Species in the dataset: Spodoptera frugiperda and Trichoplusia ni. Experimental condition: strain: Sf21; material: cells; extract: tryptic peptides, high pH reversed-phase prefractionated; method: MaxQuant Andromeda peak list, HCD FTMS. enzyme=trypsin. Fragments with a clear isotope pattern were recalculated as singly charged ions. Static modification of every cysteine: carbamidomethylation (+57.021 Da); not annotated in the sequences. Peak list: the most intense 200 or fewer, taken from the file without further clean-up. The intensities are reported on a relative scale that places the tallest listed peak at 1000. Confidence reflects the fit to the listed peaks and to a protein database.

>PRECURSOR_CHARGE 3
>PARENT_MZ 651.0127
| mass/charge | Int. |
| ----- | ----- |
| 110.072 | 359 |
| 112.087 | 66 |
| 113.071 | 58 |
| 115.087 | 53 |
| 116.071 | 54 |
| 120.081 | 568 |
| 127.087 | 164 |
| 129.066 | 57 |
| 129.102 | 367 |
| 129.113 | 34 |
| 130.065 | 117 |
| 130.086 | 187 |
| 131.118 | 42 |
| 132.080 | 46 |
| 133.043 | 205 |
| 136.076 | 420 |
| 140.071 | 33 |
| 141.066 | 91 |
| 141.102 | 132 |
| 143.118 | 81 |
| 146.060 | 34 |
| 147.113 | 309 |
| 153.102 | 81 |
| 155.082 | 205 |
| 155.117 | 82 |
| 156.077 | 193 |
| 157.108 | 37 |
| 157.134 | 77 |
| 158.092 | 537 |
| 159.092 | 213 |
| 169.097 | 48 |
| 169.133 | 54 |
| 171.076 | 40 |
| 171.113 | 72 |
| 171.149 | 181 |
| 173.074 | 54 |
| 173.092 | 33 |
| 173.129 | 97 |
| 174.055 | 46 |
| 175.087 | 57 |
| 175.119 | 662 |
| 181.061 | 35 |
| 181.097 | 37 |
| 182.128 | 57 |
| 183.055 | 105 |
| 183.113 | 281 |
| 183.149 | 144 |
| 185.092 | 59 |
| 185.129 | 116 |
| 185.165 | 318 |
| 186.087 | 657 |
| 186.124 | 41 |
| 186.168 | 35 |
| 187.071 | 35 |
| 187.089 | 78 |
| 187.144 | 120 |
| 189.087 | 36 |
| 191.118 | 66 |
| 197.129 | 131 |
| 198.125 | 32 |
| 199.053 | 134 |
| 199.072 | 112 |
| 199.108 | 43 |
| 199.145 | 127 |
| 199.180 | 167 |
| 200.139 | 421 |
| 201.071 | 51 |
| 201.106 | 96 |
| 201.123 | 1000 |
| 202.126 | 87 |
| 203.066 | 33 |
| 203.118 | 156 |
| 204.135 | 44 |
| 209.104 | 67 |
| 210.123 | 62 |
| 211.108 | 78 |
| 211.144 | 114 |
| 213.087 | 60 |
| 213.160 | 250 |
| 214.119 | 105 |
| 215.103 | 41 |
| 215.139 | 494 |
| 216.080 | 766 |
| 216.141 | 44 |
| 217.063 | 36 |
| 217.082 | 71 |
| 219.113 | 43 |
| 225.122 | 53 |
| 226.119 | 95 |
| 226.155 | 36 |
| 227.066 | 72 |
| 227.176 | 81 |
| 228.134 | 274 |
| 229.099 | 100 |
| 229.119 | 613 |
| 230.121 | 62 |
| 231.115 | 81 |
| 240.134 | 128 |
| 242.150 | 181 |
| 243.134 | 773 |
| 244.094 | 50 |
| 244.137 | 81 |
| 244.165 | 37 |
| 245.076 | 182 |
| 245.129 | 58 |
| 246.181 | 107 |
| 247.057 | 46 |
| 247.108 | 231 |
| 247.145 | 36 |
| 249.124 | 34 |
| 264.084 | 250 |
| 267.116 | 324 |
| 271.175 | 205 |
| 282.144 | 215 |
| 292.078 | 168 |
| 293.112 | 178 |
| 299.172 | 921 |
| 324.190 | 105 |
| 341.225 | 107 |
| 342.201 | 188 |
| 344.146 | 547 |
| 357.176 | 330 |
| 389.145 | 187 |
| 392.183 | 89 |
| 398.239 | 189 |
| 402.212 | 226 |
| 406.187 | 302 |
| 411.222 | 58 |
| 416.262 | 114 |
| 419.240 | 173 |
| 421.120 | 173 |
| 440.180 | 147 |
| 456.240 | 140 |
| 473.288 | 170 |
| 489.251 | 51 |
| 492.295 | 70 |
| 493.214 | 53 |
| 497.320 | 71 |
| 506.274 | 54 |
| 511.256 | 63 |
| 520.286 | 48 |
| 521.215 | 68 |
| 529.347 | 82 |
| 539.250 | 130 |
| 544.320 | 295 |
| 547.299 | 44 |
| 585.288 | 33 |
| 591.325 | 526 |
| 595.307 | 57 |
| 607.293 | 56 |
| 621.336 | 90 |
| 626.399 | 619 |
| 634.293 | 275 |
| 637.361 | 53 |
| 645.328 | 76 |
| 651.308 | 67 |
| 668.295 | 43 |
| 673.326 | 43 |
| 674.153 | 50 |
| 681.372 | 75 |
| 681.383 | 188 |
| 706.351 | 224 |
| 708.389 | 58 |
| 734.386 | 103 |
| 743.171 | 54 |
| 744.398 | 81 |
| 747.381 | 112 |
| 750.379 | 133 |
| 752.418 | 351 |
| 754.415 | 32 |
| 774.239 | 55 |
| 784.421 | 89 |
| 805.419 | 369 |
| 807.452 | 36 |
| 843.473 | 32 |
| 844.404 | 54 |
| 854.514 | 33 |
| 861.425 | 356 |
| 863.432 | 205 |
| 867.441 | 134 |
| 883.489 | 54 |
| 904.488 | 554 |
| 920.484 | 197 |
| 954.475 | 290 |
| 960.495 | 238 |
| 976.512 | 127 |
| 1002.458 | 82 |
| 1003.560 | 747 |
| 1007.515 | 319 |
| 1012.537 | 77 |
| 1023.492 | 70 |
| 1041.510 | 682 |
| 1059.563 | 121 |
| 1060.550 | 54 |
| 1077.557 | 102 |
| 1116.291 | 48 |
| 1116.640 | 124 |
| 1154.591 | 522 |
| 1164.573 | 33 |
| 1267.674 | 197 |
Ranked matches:
1. VEDIQVLLSSDAHAANLR	secure
Monoisotopic mass: 1950.0171 Da | Precursor mass error: -0.4 ppm | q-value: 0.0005 | Observed mass: 1950.016 Da
Fragment ions:
- a2+, 201.123
- int ANL, 299.172
- y10+, 1041.510
- y1+, 175.119
- b2+, 229.119
- b3+, 344.146
- y1-NH3+, 158.092
- y11+, 1154.591
- immonium H, 110.072
- y7+, 752.418
- int DIQ, 357.176
- y5+, 544.320
- y9+, 954.475
- y2-NH3+, 271.175
- y12+, 1267.674
- y6+, 681.383
- y4+, 473.288
- y8+, 867.441
- a2+ isotope, 202.126
- b2-H2O+, 211.108
- y10-H2O+, 1023.492
- immonium R-NH3, 112.087
- b2+ isotope, 230.121
- y1-H2O+, 157.108
- immonium R, 129.113
- b5+, 585.288